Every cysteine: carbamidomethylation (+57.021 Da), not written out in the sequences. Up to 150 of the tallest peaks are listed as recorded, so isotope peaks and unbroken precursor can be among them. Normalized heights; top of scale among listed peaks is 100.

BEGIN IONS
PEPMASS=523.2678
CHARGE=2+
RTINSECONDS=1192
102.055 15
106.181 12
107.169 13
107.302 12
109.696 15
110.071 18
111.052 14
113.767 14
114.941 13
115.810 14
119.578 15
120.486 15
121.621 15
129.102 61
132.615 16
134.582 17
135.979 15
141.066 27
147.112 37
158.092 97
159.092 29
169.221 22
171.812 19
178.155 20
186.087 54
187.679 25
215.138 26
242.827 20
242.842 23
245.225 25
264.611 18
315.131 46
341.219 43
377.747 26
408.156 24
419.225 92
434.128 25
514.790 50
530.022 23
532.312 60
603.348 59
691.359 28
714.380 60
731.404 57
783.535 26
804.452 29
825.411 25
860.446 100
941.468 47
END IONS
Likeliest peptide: NAEQAISNAK
Probability correct: 99%
Precursor mass error: +1.0 ppm
Cleavages seen: 6 of 9
From protein: Aldo/keto reductase (Fjoh_4616, A5FAZ9)
Position in protein: 297-306
Taxon: Flavobacterium johnsoniae
Residues whose order the peaks leave open: N1-A2, S7-A9
What each peak is: 102.055 imm E, 129.102 y1-H2O, 147.112 y1, 158.092 a2, 186.087 b2, 315.131 b3, 419.225 y4, 532.312 y5, 603.348 y6, 714.380 y7-NH3, 731.404 y7, 860.446 y8

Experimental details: Organism of origin: Flavobacterium johnsoniae UW101. The sample: strain: UW101; extract: SDS-PAGE gel bands, trypsin digest. The proteins were cleaved with trypsin. Measured on Orbitrap Fusion Lumos.